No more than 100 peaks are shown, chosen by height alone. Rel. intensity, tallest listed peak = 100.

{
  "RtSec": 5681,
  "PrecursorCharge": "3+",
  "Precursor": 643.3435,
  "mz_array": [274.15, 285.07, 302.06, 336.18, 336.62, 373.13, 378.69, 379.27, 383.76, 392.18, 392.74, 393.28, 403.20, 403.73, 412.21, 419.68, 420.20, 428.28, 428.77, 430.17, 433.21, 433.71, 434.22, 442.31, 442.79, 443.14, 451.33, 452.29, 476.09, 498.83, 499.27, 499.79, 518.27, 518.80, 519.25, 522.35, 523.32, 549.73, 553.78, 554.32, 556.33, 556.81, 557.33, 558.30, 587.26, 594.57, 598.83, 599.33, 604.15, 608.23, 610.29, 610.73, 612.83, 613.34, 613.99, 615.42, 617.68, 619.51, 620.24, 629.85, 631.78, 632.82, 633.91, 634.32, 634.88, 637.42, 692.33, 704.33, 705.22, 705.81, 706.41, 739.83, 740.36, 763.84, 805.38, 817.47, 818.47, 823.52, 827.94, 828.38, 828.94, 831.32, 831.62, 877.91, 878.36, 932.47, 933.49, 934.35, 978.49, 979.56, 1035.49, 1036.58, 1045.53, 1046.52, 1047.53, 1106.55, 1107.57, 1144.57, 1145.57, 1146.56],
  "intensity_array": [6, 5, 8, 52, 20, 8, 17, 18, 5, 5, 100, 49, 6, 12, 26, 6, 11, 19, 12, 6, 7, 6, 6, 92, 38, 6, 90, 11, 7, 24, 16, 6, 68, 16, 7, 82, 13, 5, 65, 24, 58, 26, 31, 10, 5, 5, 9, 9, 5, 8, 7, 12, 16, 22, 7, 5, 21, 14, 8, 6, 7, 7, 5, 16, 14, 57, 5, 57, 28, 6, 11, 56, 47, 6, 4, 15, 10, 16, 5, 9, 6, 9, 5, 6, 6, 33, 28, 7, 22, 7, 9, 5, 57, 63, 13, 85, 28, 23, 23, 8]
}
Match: (tmtpro)-DHNLVIDLWDEVR
How sure: 0.99
Modified residues: a TMTpro tag on the N-terminus
Monoisotopic mass: 1927.0124 Da
Precursor mass error: -1.9 ppm
Intensity explained: 35%
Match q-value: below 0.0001
Neutral mass: 1927.009 Da
Fragment ions: 274.15 y2, 403.20 y3, 518.27 y4, 704.33 y5, 817.47 y6, 932.47 y7, 1045.53 y8, 1144.57 y9, 420.20 b1, 336.18 b3^2+, 392.74 b4^2+, 442.31 b5^2+, 498.83 b6^2+, 556.33 b7^2+, 613.34 b8^2+, 705.81 b9^2+, 827.94 b11^2+, 637.42 precursor-H2O^3+, 705.22 y5 iso1, 818.47 y6 iso1

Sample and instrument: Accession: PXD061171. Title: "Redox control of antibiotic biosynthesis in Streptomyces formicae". The biological source of the sample is Streptomyces formicae. Digest: trypsin. MS instrument: Orbitrap Eclipse | fragmentation: CID. Low-resolution MS/MS; allow 0.5 m/z on fragment masses.